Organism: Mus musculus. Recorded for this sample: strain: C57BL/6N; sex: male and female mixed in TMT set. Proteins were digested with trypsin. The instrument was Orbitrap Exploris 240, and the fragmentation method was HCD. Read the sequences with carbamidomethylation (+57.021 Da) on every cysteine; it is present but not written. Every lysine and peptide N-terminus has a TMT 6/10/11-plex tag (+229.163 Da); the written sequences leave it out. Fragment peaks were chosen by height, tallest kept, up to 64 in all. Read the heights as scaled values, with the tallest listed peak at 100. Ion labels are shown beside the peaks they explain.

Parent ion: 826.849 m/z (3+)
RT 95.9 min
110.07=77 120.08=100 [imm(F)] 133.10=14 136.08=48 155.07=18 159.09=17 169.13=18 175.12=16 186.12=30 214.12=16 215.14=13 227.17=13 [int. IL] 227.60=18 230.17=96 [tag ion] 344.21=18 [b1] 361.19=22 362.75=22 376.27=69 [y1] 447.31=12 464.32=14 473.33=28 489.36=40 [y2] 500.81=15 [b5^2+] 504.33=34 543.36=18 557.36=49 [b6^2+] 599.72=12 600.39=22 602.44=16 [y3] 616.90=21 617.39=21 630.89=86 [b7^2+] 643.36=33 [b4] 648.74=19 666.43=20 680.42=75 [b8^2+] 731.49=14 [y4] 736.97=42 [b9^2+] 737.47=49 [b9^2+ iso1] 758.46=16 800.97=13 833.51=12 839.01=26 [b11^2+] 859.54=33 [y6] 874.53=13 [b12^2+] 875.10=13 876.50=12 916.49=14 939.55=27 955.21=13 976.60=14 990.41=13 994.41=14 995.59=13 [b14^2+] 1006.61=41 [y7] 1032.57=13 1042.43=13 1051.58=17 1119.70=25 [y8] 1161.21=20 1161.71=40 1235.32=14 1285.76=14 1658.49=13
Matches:
  NAIDKLFVLFGAEILK (confidence 99%)
Calculated mass: 2477.5230 Da
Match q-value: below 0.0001
Source protein: Transaldolase (Taldo1, Q93092)
Location: 82-97
Neutral mass: 2477.525 Da